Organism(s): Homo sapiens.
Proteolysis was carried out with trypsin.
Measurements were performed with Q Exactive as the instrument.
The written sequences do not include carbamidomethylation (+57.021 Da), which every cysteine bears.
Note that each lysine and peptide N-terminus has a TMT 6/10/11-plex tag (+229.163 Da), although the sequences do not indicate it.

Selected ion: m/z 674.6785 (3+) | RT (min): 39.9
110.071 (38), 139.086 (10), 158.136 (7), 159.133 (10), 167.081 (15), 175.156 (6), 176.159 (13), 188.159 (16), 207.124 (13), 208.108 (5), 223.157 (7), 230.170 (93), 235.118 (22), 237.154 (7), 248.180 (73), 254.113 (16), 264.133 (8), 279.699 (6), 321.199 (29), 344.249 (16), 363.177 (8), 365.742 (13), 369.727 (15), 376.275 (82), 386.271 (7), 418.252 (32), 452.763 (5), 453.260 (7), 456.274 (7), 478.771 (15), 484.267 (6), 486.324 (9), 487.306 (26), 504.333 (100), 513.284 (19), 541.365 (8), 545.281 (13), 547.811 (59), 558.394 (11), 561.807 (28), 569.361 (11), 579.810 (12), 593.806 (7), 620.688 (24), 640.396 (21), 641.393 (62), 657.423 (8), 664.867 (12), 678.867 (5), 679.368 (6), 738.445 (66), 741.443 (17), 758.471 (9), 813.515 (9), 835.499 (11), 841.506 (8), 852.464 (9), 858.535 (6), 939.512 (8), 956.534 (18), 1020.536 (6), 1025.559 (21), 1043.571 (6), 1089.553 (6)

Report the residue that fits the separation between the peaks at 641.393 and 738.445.
That is a gap of 97.052, so it matches proline (P) (residue mass 97.053).

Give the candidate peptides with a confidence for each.
RSLATM[Oxidation]DS[Phospho]PPHQK [0.99]

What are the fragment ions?
- y2, 504.333
- whole tag, 230.170
- y1, 376.275
- y4, 738.445
- y3, 641.393
- H immonium, 110.071
- y5(2+), 418.252
- y3(2+), 321.199
- y2-NH3, 487.306
- internal-PH, 235.118
- b4-NH3, 640.396
- b7-CH4SO, 956.534
- b5-NH3, 741.443
- y4(2+), 369.727
- internal-PH-CO, 207.124
- b8-H3PO4(2+), 545.281
- b3-NH3, 569.361
- a3, 558.394
- y5, 835.499
- y2-H2O, 486.324
- b5, 758.471
- b6-CH4SO, 841.506
- internal-PHQ, 363.177
- b4, 657.423
- b9-H3PO4(2+), 593.806
- b6(2+), 453.260
- b2-NH3, 456.274
- b1, 386.271
- b2(2+), 237.154
- b7, 1020.536
- b8-H3PO4, 1089.553
- y6-H3PO4(2+), 452.763

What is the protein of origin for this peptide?
Mediator of DNA damage checkpoint protein 1 (MDC1, Q14676), residues 1813 to 1825.

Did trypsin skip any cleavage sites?
1, after R1.

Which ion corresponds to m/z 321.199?
The peak at m/z 321.199 is y3(2+): the last 3 residues (HQK), charge 2+.

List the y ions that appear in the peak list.
y1, y2, y3, y4 and y5.